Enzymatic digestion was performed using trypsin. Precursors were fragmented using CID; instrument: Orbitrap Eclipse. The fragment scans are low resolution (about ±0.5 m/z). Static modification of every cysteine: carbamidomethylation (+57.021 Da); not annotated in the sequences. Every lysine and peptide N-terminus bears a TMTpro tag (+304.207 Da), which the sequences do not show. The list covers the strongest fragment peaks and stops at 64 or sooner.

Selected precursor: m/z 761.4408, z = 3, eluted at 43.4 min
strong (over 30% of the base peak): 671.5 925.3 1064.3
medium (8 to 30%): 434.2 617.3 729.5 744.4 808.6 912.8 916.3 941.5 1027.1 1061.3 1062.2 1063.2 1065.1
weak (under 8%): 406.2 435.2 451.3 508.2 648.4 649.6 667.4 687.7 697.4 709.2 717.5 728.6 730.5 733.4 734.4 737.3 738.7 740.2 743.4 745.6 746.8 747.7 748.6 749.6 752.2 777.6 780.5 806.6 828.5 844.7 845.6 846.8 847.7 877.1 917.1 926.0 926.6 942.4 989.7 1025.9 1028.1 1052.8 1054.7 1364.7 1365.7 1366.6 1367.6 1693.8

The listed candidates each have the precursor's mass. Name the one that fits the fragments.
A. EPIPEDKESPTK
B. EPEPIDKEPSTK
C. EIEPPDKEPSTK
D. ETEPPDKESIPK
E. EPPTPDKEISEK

E: EPPTPDKEISEK.

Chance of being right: 99%
Fragment matches: 451.3: y1+ | 667.4: y3+ | 780.5: y4+ | 671.5: y6++ | 777.6: y8++ | 925.3: y11++ | 617.3: y11+++ | 434.2: b1+ | 941.5: b6+ | 687.7: b7++ | 752.2: b8++ | 808.6: b9++ | 406.2: a1+ | 916.3: y11-H2O++ or b11++ | 435.2: b1+ isotope | 942.4: b6+ isotope